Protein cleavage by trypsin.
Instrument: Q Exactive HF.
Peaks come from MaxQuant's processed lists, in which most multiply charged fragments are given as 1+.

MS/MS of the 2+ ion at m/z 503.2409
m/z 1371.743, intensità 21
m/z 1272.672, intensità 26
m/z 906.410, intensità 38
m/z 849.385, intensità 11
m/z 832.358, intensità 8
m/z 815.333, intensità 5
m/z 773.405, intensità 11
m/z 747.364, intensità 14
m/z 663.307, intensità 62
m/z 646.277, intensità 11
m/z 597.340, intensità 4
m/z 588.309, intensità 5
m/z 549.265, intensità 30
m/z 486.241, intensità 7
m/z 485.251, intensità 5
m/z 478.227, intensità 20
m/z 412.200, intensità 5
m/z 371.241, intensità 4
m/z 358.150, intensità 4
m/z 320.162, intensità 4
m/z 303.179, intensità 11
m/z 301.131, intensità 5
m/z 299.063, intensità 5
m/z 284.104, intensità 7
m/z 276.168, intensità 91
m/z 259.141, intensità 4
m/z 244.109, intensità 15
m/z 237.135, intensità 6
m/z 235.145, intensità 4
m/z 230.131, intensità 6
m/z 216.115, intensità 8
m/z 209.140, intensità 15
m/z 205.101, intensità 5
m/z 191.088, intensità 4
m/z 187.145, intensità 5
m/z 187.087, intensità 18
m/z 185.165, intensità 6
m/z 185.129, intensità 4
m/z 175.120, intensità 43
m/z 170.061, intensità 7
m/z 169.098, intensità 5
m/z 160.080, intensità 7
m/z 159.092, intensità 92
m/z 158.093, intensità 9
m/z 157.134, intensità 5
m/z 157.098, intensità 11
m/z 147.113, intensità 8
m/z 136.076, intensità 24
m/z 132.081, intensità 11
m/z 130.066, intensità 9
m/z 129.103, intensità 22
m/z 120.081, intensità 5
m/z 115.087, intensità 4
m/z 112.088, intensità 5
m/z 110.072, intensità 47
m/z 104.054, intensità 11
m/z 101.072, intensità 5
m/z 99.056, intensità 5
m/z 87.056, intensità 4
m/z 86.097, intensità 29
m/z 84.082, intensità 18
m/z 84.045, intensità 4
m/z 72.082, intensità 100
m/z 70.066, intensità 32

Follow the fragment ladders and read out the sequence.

The neutral mass of the precursor (m/z 503.2409, 2+) is 1004.467 Da.

Start at 19.018 (water plus a proton) and follow the y series from the C-terminus:
y1 175.120: +156.102 = R
y2 276.168: +101.048 = T
y4 478.227: +202.059 = a gap consistent with A + M, or D + S
y5 549.265: +71.038 = A
y6 663.307: +114.042 = N
y7 849.385: +186.078 = W
y8 906.410: +57.025 = G
Subtracting the last y ion from MH+: 99.06 = V

What the steps support is VGWNA(202.059 Da)TR; they leave the rest open.

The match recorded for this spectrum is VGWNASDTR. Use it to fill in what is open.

The gap of 202.059 is SD, calculated 202.059.
Total: 1004.468 Da calculated, 1004.467 Da from the precursor.

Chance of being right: 0.99
Peaks accounted for:
175.12: y1+ +R
276.17: y2+ +T
478.23: y4+ +SD
549.27: y5+ +A
663.31: y6+ +N
849.39: y7+ +W
906.41: y8+ +G
157.10: b2+ +VG
158.09: y1-NH3+
259.14: y2-NH3+
646.28: y6-NH3+
832.36: y7-NH3+
129.10: a2+
216.12: int(GW-CO)
244.11: int(GW)
301.13: int(WN)
358.15: int(GWN)
72.08: V immonium
87.06: N immonium
112.09: R-NH3 immonium
159.09: W immonium